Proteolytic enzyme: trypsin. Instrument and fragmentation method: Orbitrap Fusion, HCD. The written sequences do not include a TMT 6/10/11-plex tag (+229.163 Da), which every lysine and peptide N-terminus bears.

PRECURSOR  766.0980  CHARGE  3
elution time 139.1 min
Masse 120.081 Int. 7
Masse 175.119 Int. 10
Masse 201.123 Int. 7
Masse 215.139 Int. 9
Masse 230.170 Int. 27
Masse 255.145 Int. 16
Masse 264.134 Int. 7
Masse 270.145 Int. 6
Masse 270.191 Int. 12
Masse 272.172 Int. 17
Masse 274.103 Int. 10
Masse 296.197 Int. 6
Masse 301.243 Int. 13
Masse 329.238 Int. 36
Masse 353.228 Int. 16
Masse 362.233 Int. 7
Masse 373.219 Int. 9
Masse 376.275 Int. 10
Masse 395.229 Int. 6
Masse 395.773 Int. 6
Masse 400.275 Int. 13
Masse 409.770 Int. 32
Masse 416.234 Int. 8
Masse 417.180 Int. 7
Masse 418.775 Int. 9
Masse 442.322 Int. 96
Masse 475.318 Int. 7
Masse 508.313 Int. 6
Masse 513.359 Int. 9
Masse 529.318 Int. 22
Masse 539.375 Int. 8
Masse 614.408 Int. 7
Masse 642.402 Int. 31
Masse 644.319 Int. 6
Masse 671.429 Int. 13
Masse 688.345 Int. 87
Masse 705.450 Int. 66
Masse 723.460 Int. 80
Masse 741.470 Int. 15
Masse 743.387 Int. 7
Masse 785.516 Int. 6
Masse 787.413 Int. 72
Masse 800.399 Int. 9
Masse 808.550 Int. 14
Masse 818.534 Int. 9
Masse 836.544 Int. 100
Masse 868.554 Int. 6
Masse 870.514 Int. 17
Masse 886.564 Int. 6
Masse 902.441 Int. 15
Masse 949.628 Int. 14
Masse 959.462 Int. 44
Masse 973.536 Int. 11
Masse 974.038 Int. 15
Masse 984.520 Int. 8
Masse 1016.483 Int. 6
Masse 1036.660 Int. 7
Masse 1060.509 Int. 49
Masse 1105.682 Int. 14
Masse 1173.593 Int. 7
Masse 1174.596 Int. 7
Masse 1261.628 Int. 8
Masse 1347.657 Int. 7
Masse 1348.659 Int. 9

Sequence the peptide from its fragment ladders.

Precursor (3+) at m/z 766.0980: neutral mass 2295.272 Da.

y ladder, read from the C-terminal end, beginning with water plus a proton (19.018):
y1 175.119: +156.101 = R
y2 272.172: +97.053 = P
y3 373.219: +101.047 = T
y(n) 688.345: +315.126 = a gap (could be E + W, in either order)
y(n) 787.413: +99.068 = V
y(n) 902.441: +115.028 = D
y(n) 959.462: +57.021 = G
y(n) 1060.509: +101.047 = T
y(n) 1173.593: +113.084 = L/I
y(n) 1347.657: +174.064 = a gap (could be A + C, or S + S, in either order)
From the final y ion to the whole peptide (MH+): 948.62 = a stretch that the mass alone does not identify

b ions, from the N-terminus, starting at a proton (1.007):
b1 329.238: +328.231 = V with the terminal +229.16
b2 442.322: +113.084 = L/I
b3 539.375: +97.053 = P
b5 723.460: +184.085 = a gap (could be P + S, in either order)
b6 836.544: +113.084 = L/I
b7 949.628: +113.084 = L/I
b8 1036.660: +87.032 = S

b 1036.660 plus y 1173.593 differs from the neutral mass plus two protons by 87.03 = S

These steps get as far as VLP(184.085 Da)LLSSLTGDV(315.126 Da)TPR, leaving the gaps open. Mass does not tell L from I, so L stands for either.

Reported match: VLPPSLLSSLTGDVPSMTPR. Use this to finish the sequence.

184.085 = PS (calculated 184.085)
315.126 = PSM (calculated 315.125)
Whole peptide: calculated 2295.271 Da, measured 2295.272.

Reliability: 0.99
Ions assigned: 175.119 = y1, 201.123 = internal-SL, 215.139 = internal-LT, 230.170 = intact tag, 255.145 = y2-17, 272.172 = y2, 274.103 = internal-TGD, 301.243 = a1, 329.238 = b1, 373.219 = y3, 395.229 = internal-LPPS, 417.180 = internal-PSMT, 442.322 = b2, 508.313 = internal-PPSLL, 539.375 = b3, 688.345 = y6, 705.450 = b5-18, 723.460 = b5, 787.413 = y7, 808.550 = a6, 818.534 = b6-18, 836.544 = b6, 902.441 = y8, 949.628 = b7, 959.462 = y9, 984.520 = y19^2+, 1036.660 = b8, 1060.509 = y10, 1105.682 = b9-18, 1173.593 = y11, 1174.596 = y11 iso1, 1347.657 = y13, 1348.659 = y13 iso1